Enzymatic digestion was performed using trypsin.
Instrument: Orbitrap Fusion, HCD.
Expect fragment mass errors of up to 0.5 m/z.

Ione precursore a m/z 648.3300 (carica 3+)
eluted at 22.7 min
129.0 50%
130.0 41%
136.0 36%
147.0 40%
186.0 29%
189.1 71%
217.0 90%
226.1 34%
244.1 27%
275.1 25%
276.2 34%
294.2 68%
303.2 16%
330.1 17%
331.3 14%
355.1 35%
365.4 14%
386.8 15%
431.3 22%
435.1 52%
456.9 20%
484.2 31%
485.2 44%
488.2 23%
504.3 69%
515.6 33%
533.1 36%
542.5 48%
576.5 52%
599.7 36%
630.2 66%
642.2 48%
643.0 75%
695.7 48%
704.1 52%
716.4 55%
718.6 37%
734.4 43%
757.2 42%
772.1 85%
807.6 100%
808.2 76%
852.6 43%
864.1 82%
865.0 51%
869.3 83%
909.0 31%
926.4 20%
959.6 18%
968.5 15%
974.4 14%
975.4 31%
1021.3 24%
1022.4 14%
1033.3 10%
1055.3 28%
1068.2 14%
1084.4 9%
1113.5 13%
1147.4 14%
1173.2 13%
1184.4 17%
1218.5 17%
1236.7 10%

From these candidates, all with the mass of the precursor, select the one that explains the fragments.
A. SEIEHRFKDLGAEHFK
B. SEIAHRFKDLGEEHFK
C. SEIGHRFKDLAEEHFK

B: SEIAHRFKDLGEEHFK. Matched b and y ions stand at 8 for A, 15 for B and 9 for C.

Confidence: 99%
Peak assignments:
  129.0 y1-H2O
  147.0 y1
  189.1 a2
  217.0 b2
  276.2 y2-H2O
  294.2 y2
  330.1 b3
  431.3 y3
  485.2 b8 2+
  488.2 y8 2+
  576.5 y14 3+
  599.7 b10 2+ or b15 3+
  757.2 b13 2+
  772.1 y12 2+
  807.6 y13 2+
  864.1 y14 2+
  974.4 y8
  1084.4 b9
  1236.7 b11-H2O